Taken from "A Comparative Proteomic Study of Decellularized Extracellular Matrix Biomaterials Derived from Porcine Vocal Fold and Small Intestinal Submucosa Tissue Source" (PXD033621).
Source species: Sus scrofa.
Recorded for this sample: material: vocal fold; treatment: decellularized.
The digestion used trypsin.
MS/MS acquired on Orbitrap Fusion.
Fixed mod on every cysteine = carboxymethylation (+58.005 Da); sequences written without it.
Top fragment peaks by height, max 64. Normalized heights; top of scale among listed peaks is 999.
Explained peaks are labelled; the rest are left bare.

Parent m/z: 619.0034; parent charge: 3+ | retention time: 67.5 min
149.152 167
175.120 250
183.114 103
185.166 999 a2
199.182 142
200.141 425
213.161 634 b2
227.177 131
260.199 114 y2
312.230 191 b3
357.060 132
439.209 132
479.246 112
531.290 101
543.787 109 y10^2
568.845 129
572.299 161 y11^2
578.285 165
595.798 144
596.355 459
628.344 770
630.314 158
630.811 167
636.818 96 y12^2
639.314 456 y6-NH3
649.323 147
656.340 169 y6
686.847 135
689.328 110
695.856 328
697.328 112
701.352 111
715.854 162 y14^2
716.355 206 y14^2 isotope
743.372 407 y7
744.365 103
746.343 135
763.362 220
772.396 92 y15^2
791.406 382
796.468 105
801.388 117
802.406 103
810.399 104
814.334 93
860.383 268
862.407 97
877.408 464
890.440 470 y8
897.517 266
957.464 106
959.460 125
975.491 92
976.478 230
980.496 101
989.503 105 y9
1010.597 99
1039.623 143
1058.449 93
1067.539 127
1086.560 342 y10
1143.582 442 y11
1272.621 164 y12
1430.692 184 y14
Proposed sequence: VIVISAEGPVFSSGHDLK (0.99)
Modifications: none; Error: -0.2 ppm; Share of listed intensity explained: 40%; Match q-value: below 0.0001; Precursor neutral mass: 1853.988 Da